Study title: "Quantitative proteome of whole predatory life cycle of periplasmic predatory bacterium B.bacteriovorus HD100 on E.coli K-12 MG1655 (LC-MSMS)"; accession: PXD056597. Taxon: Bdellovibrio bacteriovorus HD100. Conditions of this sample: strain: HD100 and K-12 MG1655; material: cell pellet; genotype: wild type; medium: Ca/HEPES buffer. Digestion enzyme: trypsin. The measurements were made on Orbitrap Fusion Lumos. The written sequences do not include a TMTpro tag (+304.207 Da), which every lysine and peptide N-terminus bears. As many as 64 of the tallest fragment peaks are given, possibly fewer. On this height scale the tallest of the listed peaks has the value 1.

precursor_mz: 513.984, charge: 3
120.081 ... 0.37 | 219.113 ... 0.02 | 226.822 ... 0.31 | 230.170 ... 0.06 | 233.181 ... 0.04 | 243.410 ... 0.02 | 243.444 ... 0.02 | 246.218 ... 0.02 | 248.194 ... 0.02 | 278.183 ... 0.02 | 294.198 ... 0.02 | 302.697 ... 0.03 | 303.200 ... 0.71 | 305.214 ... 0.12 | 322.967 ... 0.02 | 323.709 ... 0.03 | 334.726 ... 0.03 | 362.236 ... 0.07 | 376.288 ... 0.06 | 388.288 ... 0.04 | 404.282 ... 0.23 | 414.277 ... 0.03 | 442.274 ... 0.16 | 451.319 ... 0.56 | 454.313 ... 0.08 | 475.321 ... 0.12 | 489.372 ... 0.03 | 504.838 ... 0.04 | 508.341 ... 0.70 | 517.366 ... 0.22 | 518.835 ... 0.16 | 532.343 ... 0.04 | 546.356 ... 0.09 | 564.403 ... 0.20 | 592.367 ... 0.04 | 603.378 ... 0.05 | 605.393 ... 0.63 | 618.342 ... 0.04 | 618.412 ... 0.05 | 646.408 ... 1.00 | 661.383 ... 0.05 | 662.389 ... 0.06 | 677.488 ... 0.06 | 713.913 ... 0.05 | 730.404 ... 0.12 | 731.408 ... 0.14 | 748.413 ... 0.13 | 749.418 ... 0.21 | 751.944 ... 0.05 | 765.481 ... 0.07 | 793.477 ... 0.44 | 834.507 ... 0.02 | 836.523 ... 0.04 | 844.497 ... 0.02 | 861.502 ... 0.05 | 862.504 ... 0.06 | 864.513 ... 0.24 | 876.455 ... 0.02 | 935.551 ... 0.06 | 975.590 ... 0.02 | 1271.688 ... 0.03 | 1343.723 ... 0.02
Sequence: VLEFAAPGK (0.99)
Modified residues: only the fixed ones | Formula: C60[13C]14H120N12[15N]4O18 | Intensity explained: 65% | Bond coverage: 8 of 8 | Species: Bdellovibrio bacteriovorus
Peak identities: 120.081 (F immonium), 219.113 (internal FA), 303.200 (y3²⁺), 305.214 (whole tag), 376.288 (a1), 404.282 (b1), 451.319 (y1), 489.372 (a2), 508.341 (y2), 517.366 (b2), 605.393 (y3), 618.412 (a3), 646.408 (b3), 765.481 (a4), 793.477 (b4), 836.523 (a5), 864.513 (b5), 935.551 (b6)